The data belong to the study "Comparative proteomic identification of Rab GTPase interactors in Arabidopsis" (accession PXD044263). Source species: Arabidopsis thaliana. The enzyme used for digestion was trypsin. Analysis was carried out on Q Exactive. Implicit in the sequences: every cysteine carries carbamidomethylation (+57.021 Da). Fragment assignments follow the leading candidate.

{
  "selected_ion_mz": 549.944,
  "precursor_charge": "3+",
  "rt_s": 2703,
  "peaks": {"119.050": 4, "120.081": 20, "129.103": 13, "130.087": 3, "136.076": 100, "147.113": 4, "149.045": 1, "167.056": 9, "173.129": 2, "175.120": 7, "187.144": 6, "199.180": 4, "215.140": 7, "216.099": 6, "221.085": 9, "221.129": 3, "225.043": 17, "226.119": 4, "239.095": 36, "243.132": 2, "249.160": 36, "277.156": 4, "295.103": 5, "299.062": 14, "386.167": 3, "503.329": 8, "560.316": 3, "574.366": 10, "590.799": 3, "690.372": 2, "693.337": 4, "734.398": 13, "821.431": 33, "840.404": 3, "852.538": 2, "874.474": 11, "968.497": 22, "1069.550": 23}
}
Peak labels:
120.081 Imm-F
129.103 y1-H2O
130.087 y1-NH3
136.076 Imm-Y
147.113 y1
216.099 internal SQ
249.160 a2
277.156 b2
503.329 y4
574.366 y5
590.799 y10-NH3^2
734.398 y6
821.431 y7
968.497 y8
1069.550 y9
What it could be:
  YLSSQTFSCASLRK, probability 99%
Modifications: only the fixed ones
Molecular formula: C71H114N20O23S
Calculated mass: 1646.8086 Da
Bonds covered: 8 of 13
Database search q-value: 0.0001
Residues the ladder does not order: Y1-L2, S3-Q5, S11-R13